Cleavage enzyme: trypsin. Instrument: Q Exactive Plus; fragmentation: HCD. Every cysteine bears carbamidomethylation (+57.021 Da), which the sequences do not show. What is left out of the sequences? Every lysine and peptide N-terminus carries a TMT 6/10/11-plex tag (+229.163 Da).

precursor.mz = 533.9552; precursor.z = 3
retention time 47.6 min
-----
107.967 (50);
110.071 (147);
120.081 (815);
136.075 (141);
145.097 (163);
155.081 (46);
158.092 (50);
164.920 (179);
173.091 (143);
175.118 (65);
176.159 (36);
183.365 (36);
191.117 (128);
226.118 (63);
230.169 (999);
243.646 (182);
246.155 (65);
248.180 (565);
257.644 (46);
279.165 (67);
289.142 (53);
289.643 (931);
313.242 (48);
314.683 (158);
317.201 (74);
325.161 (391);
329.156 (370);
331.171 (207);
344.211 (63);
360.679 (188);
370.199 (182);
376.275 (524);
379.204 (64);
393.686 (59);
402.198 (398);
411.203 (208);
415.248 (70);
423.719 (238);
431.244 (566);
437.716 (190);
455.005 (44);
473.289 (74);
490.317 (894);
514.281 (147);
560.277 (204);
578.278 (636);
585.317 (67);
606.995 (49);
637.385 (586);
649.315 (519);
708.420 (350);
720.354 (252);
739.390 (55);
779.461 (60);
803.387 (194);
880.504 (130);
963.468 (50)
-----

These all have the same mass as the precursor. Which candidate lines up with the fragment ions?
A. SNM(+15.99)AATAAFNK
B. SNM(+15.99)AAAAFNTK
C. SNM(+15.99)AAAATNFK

Choose A, SNM(+15.99)AATAAFNK. Series b and y, matched ions: 13 for A, 8 for B and 10 for C.

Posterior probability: 0.99
Fragment ions: 230.17 cleaved tag | 490.32 y2+ | 120.08 immonium F | 578.28 b3+ | 637.39 y3+ | 431.24 b2+ | 376.28 y1+ | 649.32 b4+ | 708.42 y4+ | 720.35 b5+ | 803.39 b6-H2O+ | 145.10 internal AT-CO | 514.28 b3-CH4SO+ | 173.09 internal AT | 880.50 y6+ | 317.20 b1+ | 473.29 y2-NH3+ | 585.32 y9++ | 779.46 y5+ | 963.47 b8+ | 155.08 internal AT-H2O